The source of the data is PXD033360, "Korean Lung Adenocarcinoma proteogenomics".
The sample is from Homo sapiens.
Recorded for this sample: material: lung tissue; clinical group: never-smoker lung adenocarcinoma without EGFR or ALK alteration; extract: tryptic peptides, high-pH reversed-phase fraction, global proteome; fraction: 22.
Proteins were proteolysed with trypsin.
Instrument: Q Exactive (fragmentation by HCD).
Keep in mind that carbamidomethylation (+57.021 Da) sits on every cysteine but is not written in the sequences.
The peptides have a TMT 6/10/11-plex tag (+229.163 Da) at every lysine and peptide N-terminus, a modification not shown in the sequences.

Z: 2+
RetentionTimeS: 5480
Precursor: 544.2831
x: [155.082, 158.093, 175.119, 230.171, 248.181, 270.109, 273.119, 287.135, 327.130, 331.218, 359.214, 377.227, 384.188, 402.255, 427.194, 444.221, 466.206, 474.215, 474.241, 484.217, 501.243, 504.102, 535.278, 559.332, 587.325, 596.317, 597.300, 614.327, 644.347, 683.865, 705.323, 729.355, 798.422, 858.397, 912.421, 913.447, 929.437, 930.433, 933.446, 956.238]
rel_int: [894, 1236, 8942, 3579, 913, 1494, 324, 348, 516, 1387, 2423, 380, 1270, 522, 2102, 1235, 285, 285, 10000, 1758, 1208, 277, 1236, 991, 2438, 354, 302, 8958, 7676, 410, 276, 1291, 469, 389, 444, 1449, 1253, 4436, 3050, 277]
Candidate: EDLGPGDR (almost certain)
PTMs: only the fixed ones
Elemental formula: C42[13C]4H75N12[15N]O17
Calculated monoisotopic mass: 1086.5508 Da
Mass error: +0.7 ppm
Bond coverage: 6 of 7
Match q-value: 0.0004
Source protein: Solute carrier family 38 member 10 (SLC38A10, Q9HBR0)
Protein positions: 594-601
Protein's organism: Homo sapiens
Precursor neutral mass: 1086.552 Da
Stretches of unproven order: P5-G6
Fragment ions: 474.24: b(2), 614.33: y(6), 175.12: y(1), 644.35: b(4), 230.17: intact tag, 587.33: b(3), 359.21: b(1), 427.19: y(4)-NH3, 484.22: y(5)-NH3, 270.11: int PGD, 913.45: b(7), 331.22: a(1), 729.36: y(7), 158.09: y(1)-NH3, 535.28: precursor-H2O(2+), 444.22: y(4), 501.24: y(5), 559.33: a(3), 155.08: int GP, 327.13: int GPGD, 798.42: b(6), 596.32: y(6)-H2O, 273.12: y(2)-NH3, 597.30: y(6)-NH3